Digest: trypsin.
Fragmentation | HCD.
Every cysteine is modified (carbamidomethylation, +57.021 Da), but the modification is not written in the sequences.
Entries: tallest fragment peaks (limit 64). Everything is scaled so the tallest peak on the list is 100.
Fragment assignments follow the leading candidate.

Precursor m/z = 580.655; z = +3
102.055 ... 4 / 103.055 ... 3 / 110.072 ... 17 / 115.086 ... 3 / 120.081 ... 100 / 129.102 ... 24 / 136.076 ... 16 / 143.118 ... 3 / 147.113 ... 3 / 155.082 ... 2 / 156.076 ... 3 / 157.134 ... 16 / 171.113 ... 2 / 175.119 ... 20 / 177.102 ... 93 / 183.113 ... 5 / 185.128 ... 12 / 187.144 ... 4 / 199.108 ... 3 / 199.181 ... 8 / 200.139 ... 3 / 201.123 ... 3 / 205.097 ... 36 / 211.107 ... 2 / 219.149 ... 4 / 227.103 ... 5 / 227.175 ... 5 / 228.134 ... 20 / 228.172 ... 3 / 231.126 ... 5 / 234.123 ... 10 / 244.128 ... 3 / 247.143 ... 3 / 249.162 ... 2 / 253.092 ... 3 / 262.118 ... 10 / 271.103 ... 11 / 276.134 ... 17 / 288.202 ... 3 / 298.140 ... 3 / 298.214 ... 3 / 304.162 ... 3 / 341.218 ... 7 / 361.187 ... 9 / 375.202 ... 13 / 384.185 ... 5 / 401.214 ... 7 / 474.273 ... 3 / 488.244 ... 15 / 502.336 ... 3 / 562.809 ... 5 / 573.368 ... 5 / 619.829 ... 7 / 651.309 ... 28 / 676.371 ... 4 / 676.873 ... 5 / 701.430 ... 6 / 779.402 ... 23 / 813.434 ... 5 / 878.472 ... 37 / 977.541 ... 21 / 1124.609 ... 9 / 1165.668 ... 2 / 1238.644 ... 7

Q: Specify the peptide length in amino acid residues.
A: A total of 15 residues.

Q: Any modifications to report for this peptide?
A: No, none.

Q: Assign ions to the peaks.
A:
| m/z | ion |
|---|---|
| 102.055 | imm. E |
| 120.081 | imm. F |
| 136.076 | imm. Y |
| 157.134 | internal AL-CO |
| 175.119 | y1 |
| 177.102 | a2 |
| 185.128 | internal AL |
| 199.108 | internal PE-CO |
| 199.181 | internal LL-CO |
| 200.139 | internal LN-CO |
| 205.097 | b2 |
| 219.149 | internal FV-CO |
| 227.103 | internal PE |
| 227.175 | internal LL |
| 228.134 | internal LN |
| 228.172 | internal VK |
| 234.123 | internal NF-CO |
| 247.143 | internal FV |
| 262.118 | internal NF |
| 276.134 | b3 |
| 298.214 | internal ALL |
| 304.162 | y2 |
| 341.218 | internal LLN |
| 361.187 | internal NFV |
| 375.202 | internal LNF |
| 384.185 | y3-NH3 |
| 401.214 | y3 |
| 474.273 | internal LNFV |
| 488.244 | y4 |
| 562.809 | y9²⁺ |
| 619.829 | y10²⁺ |
| 651.309 | y5 |
| 676.371 | y11²⁺ |
| 676.873 | y11²⁺ M+1 |
| 779.402 | y6 |
| 878.472 | y7 |
| 977.541 | y8 |
| 1124.609 | y9 |
| 1238.644 | y10 |

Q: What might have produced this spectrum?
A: GFALLNFVVKYSPER (99%)

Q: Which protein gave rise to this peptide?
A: Procollagen-lysine,2-oxoglutarate 5-dioxygenase 2 (PLOD2, O00469), residues 645 to 659.

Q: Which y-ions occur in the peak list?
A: y1, y2, y3, y4, y5, y6, y7, y8, y9, y10 and y11.